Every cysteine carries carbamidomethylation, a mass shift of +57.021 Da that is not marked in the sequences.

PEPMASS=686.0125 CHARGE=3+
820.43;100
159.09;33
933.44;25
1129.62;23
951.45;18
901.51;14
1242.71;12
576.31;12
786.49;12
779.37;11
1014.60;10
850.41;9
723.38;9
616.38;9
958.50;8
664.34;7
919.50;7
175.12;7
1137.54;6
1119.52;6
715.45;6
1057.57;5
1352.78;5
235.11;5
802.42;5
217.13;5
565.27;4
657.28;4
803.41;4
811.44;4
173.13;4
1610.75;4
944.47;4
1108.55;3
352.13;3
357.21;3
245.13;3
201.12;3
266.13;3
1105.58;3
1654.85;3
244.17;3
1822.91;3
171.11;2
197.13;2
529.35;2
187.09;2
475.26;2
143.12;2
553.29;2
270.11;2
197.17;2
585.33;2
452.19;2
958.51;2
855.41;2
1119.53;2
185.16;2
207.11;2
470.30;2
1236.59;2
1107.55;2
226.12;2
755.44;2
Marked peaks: {"175.12": "y1 +R", "475.26": "y4 +AQT", "576.31": "y5 +T", "723.38": "y6 +F", "820.43": "y7 +P", "919.50": "y8 +V", "1105.58": "y9 +W", "553.29": "y9^2", "266.13": "b2 +HQ", "452.19": "b4 +GE", "565.27": "b5 +L", "664.34": "b6 +V", "779.37": "b7 +D", "850.41": "b8 +A", "951.45": "b9 +T", "1137.54": "b10 +W", "1236.59": "b11 +V", "802.42": "y7-H2O", "803.41": "y7-NH3", "933.44": "b9-H2O", "1119.52": "b10-H2O", "197.13": "int VP", "217.13": "int PF-CO", "245.13": "int PF", "159.09": "imm. W"}
Candidate: HQGELVDATWVPFTAQTR (prob. 99%)
Modifications: none
Error: -0.8 ppm
Matched intensity: 61%
Bond coverage: 13 of 17
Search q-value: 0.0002
Protein match: Potassium-transporting ATPase ATP-binding subunit (kdpB1, A0ABY3YXL4)
Protein's organism: Streptomyces rimosus
Observed mass: 2055.016 Da
Stretches of unproven order: H1-Q2, G3-E4, A15-T17

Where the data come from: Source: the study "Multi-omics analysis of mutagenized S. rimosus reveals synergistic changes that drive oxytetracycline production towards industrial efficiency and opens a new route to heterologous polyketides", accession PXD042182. Source species: Streptomyces rimosus subsp. rimosus. Sample conditions: material: cells. The enzyme used for digestion was trypsin. Acquired on Q Exactive HF. The software merged each recognised isotope cluster into one peak at charge 1.